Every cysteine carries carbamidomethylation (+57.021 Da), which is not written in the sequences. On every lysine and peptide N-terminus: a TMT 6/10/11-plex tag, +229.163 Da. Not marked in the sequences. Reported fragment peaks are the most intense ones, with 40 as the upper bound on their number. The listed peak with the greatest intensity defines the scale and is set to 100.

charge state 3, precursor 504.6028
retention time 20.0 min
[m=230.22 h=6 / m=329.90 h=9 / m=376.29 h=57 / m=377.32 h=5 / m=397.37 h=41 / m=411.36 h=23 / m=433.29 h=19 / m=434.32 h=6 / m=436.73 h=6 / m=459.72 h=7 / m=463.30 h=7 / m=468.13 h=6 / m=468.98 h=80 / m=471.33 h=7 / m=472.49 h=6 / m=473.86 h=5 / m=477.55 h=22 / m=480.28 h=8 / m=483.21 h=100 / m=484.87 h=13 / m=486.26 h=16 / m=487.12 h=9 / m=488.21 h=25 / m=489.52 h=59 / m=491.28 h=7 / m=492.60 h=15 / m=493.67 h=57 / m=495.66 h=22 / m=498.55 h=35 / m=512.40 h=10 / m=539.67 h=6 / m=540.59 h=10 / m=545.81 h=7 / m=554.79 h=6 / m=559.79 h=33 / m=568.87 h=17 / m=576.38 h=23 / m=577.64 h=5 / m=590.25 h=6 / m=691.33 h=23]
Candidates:
1) HSM[+15.9949]GYDSLK 0.99
PTMs: oxidation on M3
Molecular formula: C60[13C]8H108N14[15N]2O20S
Cleavages seen: 5 of 8
From protein: Neuroserpin (SERPINI1, Q99574)
Neutral mass: 1510.787 Da
Matched peaks: [(329.90, "b4(2+)"), (376.29, "y1"), (377.32, "y1+i"), (411.36, "b5(2+)"), (459.72, "b6-H2O(2+)"), (468.98, "b6(2+)"), (471.33, "y2-H2O"), (489.52, "y2"), (498.55, "prec-H2O(3+)"), (512.40, "b7(2+)"), (559.79, "b8-H2O(2+)"), (568.87, "b8(2+)"), (576.38, "y3"), (691.33, "y4")]

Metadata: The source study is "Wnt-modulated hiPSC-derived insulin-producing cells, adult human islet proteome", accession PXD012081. Source species: Homo sapiens. Sample conditions: run type: fraction series; material: hiPSC-derived pancreatic endocrine cells and adult pancreatic islets (mixed in TMT pool); extract: basic pH reversed-phase peptide fraction. The proteins had been digested by trypsin. Fragmentation: CID; instrument: Orbitrap Fusion. Fragment tolerance: 0.5 m/z.